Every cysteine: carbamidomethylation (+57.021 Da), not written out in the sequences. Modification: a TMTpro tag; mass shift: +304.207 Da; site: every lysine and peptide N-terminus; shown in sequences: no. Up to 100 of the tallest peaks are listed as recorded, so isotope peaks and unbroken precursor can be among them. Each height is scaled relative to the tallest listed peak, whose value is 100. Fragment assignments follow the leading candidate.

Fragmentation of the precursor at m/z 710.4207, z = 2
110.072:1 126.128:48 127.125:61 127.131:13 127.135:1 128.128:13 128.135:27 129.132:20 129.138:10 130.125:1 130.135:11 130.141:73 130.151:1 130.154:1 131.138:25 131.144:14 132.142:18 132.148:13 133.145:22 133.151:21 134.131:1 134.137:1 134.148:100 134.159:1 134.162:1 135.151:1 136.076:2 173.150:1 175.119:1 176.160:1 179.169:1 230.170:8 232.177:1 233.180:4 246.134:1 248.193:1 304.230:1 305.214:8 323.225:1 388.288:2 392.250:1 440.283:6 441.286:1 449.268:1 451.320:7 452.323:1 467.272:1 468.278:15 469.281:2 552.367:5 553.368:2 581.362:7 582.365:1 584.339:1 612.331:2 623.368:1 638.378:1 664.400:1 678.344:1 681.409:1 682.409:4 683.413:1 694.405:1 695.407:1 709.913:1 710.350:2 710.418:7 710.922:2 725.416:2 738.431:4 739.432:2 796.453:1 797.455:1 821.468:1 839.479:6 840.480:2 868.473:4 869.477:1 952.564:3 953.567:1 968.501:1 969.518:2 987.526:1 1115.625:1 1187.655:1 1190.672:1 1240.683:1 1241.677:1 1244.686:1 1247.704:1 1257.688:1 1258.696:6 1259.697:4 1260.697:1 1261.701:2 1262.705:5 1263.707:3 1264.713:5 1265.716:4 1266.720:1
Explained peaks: 451.32 (y1 +K), 552.37 (y2 +T), 681.41 (y3 +E), 738.43 (y4 +G), 839.48 (y5 +T), 952.56 (y6 +I), 468.28 (b1 +Y), 581.36 (b2 +I), 682.41 (b3 +T), 868.47 (b5 +GE), 969.52 (b6 +T), 821.47 (y5-H2O), 664.40 (b3-H2O), 440.28 (a1), 840.48 (a5), 710.42 (prec++), 136.08 (imm. Y), 305.21 (whole tag), 126.13 (tag reporter), 127.13 (tag reporter), 127.13 (tag reporter), 127.14 (tag reporter), 128.13 (tag reporter), 128.14 (tag reporter), 129.13 (tag reporter), 129.14 (tag reporter), 130.14 (tag reporter), 130.14 (tag reporter), 131.14 (tag reporter), 131.14 (tag reporter), 132.14 (tag reporter), 132.15 (tag reporter), 133.15 (tag reporter), 133.15 (tag reporter), 134.15 (tag reporter), 134.16 (tag reporter), 135.15 (tag reporter), 441.29 (a1 M+1), 452.32 (y1 M+1), 469.28 (b1 M+1), 553.37 (y2 M+1), 582.37 (b2 M+1), 683.41 (b3 M+1), 710.92 (prec++ M+1), 739.43 (y4 M+1), 869.48 (b5 M+1), 953.57 (y6 M+1)
Assignment: YITGETK
Confidence: 0.99
Also possible: none close
Elemental formula: C52[13C]14H108N10[15N]4O19 | Precursor mass error: +0.2 ppm | Share of listed intensity explained: 88% | Measured neutral mass: 1418.827 Da

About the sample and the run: The sample was prepared from Homo sapiens. Sample conditions: strain: PC3; fraction: 12. Proteins were subjected to digestion with trypsin. Mass spectrometer: Q Exactive. Fragmentation method: HCD.